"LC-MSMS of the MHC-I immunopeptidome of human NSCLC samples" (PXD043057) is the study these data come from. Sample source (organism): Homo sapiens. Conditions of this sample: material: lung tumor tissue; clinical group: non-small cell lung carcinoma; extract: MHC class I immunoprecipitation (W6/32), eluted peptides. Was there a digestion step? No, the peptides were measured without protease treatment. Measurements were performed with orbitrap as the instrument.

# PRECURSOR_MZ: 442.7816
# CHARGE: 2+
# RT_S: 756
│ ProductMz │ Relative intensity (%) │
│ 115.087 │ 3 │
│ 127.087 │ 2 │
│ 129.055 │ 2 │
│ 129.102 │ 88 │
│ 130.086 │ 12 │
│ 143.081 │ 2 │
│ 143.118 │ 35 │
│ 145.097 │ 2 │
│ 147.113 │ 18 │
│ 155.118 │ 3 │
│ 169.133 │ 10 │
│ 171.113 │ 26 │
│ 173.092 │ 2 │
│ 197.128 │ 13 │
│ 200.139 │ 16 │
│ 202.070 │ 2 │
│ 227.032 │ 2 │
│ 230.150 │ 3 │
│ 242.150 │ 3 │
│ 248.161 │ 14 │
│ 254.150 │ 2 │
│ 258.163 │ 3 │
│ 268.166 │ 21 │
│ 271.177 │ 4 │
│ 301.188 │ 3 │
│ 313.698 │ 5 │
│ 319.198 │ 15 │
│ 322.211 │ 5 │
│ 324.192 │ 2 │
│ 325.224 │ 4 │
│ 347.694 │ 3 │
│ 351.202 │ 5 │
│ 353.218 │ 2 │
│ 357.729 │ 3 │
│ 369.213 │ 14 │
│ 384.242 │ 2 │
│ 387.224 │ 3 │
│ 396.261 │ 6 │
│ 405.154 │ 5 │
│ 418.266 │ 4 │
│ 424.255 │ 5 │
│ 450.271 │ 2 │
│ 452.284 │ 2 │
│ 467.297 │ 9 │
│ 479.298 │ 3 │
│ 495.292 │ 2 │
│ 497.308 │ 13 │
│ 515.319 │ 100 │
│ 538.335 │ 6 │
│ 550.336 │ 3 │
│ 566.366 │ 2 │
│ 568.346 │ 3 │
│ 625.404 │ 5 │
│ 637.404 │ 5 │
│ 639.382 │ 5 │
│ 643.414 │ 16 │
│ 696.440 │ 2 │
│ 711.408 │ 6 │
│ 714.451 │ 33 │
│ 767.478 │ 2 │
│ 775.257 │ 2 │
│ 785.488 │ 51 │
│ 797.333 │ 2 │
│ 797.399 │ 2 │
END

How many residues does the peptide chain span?
9 residues long.

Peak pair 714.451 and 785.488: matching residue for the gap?
The gap comes to 71.037. The residue that fits is alanine (A), residue mass 71.037.

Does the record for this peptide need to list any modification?
No, none.

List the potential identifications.
#1 VAAKPVATK (0.99)

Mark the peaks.
y1 (147.113) | y2 (248.161) | y3 (319.198) | y4 (418.266) | y5 (515.319) | y5²⁺ (258.163) | y6 (643.414) | y6²⁺ (322.211) | y7 (714.451) | y7²⁺ (357.729) | y8 (785.488) | b2 (171.113) | b3 (242.150) | b5 (467.297) | b6 (566.366) | b7 (637.404) | y1-H2O (129.102) | y1-NH3 (130.086) | y2-H2O (230.150) | y3-H2O (301.188) | y5-H2O (497.308) | y6-H2O (625.404) | y6-NH3²⁺ (313.698) | y7-H2O (696.440) | y8-H2O (767.478) | y8-H2O²⁺ (384.242) | b4-NH3 (353.218) | b5-NH3 (450.271) | a2 (143.118) | AA-CO internal (115.087) | AA internal (143.081) | AT-CO internal (145.097) | PV-CO internal (169.133) | AT internal (173.092) | PV internal (197.128) | AK internal (200.139) | PVA internal (268.166) | AAK internal (271.177) | KPV internal (325.224) | PVAT internal (369.213) | AKPV internal (396.261)

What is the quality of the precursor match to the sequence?
We calculate m/z 442.7818, so the error is -0.5 ppm.

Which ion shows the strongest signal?
The peak at m/z 515.319 is y5: the last 5 residues (PVATK), charge 1+.